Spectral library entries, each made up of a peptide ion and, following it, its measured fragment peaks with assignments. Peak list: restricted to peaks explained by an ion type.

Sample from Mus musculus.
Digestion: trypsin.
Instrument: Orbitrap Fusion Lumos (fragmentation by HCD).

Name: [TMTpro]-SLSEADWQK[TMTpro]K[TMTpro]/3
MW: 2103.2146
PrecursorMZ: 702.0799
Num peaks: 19
159.092 14 imm. W
305.215 35 intact tag
392.247 35 b1+
442.316 10 y2++
451.321 64 y1+
505.332 19 b2+
506.344 12 y3++
592.364 17 b3+
599.385 67 y4++
692.416 12 y6++
721.407 28 b4+
792.444 15 b5+
800.453 10 y8++
827.461 16 b9++
883.622 18 y2+
907.471 100 b6+
1093.549 14 b7+
1197.761 11 y4+
1221.605 15 b8+
Match confidence: 99%